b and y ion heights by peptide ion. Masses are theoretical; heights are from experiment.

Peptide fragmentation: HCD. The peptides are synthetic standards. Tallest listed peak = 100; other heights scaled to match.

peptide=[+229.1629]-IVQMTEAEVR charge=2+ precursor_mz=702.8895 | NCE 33
175.119 (50)[y1] 274.187 (100)[y2]
343.254 (71)[b1] 442.323 (34)[b2]
474.267 (29)[y4] 570.381 (28)[b3]
603.310 (5)[y5] 701.422 (29)[b4]
704.357 (10)[y6] 802.469 (17)[b5]
835.398 (17)[y7] 931.512 (41)[b6]
963.456 (38)[y8] 1002.549 (33)[b7]
1062.525 (90)[y9] 1131.592 (74)[b8]
1230.660 (17)[b9]

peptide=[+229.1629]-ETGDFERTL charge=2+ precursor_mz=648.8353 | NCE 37
132.102 (6)[y1] 233.150 (13)[y2]
359.213 (28)[b1] 389.251 (24)[y3]
460.260 (8)[b2] 517.282 (5)[b3]
518.293 (3)[y4] 532.764 (23)[b7(2+)]
583.288 (8)[b8(2+)] 632.309 (100)[b4]
665.362 (61)[y5] 779.377 (29)[b5]
780.389 (11)[y6] 837.410 (6)[y7]
908.420 (24)[b6] 938.458 (19)[y8]

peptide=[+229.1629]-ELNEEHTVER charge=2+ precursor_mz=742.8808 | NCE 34
175.119 (100)[y1] 359.213 (69)[b1]
472.297 (23)[b2] 491.246 (30)[b6(2+)]
541.769 (37)[b7(2+)] 586.340 (23)[b3]
591.304 (15)[b8(2+)] 641.337 (50)[y5]
655.825 (29)[b9(2+)] 715.382 (37)[b4]
770.379 (21)[y6] 844.425 (62)[b5]
1013.465 (19)[y8] 1126.549 (21)[y9]

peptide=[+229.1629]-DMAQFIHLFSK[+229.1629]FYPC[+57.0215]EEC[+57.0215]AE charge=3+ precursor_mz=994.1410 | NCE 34
148.060 (9)[y1] 219.098 (9)[y2]
345.197 (20)[b1] 379.128 (12)[y3]
476.238 (11)[b2] 536.776 (94)[b7(2+)]
547.275 (20)[b3] 593.318 (44)[b8(2+)]
666.852 (11)[b9(2+)] 675.333 (74)[b4]
710.368 (4)[b10(2+)] 822.402 (96)[b5]
888.997 (40)[b11(2+)] 894.297 (40)[y7]
935.486 (100)[b6] 962.531 (62)[b12(2+)]
1044.063 (59)[b13(2+)] 1057.360 (6)[y8]
1072.545 (17)[b7] 1185.629 (4)[b8]
1237.126 (6)[b16(2+)] 1301.647 (6)[b17(2+)]
1332.697 (4)[b9] 1795.787 (4)[y12]

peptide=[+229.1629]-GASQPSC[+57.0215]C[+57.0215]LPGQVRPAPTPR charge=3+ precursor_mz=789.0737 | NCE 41
175.119 (21)[y1] 272.172 (17)[y2]
287.192 (15)[b1] 358.229 (18)[b2]
445.261 (24)[b3] 470.272 (10)[y4]
573.319 (100)[b4] 588.336 (14)[y11(2+)]
638.362 (42)[y6] 757.404 (17)[b6]
864.430 (5)[b14(2+)] 896.951 (14)[y16(2+)]
917.435 (9)[b7] 1004.496 (7)[y18(2+)]
1077.465 (9)[b8] 1096.051 (8)[b19(2+)]
1175.664 (5)[y11] 1190.550 (6)[b9]

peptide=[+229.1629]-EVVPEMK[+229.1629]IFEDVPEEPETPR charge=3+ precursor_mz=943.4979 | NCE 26
373.219 (10)[y3] 557.350 (20)[b3]
599.315 (30)[y5] 636.375 (10)[b7(2+)]
692.917 (10)[b8(2+)] 728.357 (10)[y6]
830.973 (10)[b10(2+)] 888.486 (100)[b11(2+)]
938.021 (40)[b12(2+)] 954.453 (30)[y8]
1051.068 (10)[b14(2+)] 1053.521 (30)[y9]
1115.589 (20)[b15(2+)] 1136.572 (10)[y17(2+)]

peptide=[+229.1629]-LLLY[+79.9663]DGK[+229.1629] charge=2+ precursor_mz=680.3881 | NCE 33
343.254 (66)[b1] 376.276 (16)[y1]
433.297 (100)[y2] 456.338 (45)[b2]
509.265 (5)[y6(2+)] 548.324 (12)[y3]
569.422 (21)[b3] 791.354 (15)[y4]
812.452 (7)[b4] 904.438 (26)[y5]
927.479 (48)[b5] 984.500 (4)[b6]
1017.522 (31)[y6]

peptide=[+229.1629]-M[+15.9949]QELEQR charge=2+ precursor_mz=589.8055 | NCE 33
175.119 (29)[y1] 303.178 (100)[y2]
377.206 (6)[b1] 432.220 (2)[y3]
505.264 (2)[b2] 545.304 (18)[y4]
634.307 (11)[b3] 674.347 (4)[y5]
747.391 (8)[b4] 802.405 (7)[y6]
876.433 (20)[b5] 1004.492 (3)[b6]

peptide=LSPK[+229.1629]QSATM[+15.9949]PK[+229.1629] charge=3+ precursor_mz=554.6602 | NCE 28
201.123 (6)[b2] 237.168 (4)[y2(2+)]
310.686 (7)[y3(2+)] 328.221 (2)[b4(2+)]
361.209 (9)[y4(2+)] 376.276 (6)[y1]
392.250 (4)[b5(2+)] 435.766 (3)[b6(2+)]
471.285 (10)[b7(2+)] 473.328 (100)[y2]
521.808 (6)[b8(2+)] 595.326 (20)[b9(2+)]
620.364 (16)[y3] 655.434 (4)[b4]
682.902 (3)[y8(2+)] 721.412 (16)[y4]
731.429 (13)[y9(2+)] 792.449 (8)[y5]
870.525 (3)[b6] 879.481 (6)[y6]
941.562 (4)[b7]

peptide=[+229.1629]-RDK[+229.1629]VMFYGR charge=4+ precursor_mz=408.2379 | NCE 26
175.119 (26)[y1] 193.639 (8)[b1(2+)]
198.106 (4)[y3(2+)] 232.140 (22)[y2]
251.153 (37)[b2(2+)] 286.857 (19)[b3(3+)]
319.880 (14)[b4(3+)] 337.160 (6)[y5(2+)]
363.560 (31)[b5(3+)] 395.204 (74)[y3]
412.583 (28)[b6(3+)] 466.937 (26)[b7(3+)]
485.944 (69)[b8(3+)] 542.272 (100)[y4]
565.323 (29)[y7(2+)] 618.370 (8)[b6(2+)]
622.837 (6)[y8(2+)] 673.313 (55)[y5]
772.381 (11)[y6]

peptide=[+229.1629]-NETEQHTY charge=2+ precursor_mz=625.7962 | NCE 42
182.081 (9)[y1] 283.129 (6)[y2]
344.213 (12)[b1] 473.256 (33)[b2]
484.735 (7)[b6(2+)] 535.259 (10)[b7(2+)]
574.303 (36)[b3] 703.346 (100)[b4]
831.405 (87)[b5]

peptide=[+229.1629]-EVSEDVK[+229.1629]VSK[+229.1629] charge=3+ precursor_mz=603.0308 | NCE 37
359.213 (23)[b1] 376.276 (11)[y1]
458.281 (12)[b2] 460.321 (10)[y4(2+)]
463.308 (21)[y2] 509.855 (100)[y5(2+)]
545.313 (4)[b3] 562.376 (17)[y3]
567.368 (11)[y6(2+)] 623.358 (18)[b7(2+)]
631.890 (4)[y7(2+)] 672.892 (10)[b8(2+)]
674.356 (7)[b4] 675.406 (14)[y8(2+)]
716.408 (4)[b9(2+)] 724.940 (22)[y9(2+)]
888.451 (6)[b6]

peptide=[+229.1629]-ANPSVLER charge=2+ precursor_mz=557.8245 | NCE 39
175.119 (100)[y1] 301.207 (31)[b1]
304.162 (6)[y2] 350.703 (1)[y6(2+)]
415.250 (46)[b2] 417.246 (5)[y3]
512.303 (3)[b3] 516.314 (3)[y4]
599.335 (27)[b4] 603.346 (3)[y5]
698.403 (36)[b5] 700.399 (22)[y6]
811.488 (13)[b6] 814.442 (13)[y7]
940.530 (12)[b7]

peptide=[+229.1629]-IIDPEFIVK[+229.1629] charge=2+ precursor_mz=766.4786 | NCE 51
343.254 (100)[b1] 376.276 (43)[y1]
456.338 (24)[b2] 475.344 (25)[y2]
571.365 (75)[b3] 588.428 (7)[y3]
668.418 (3)[b4] 735.497 (4)[y4]
797.461 (11)[b5] 944.529 (2)[b6]
961.592 (2)[y6]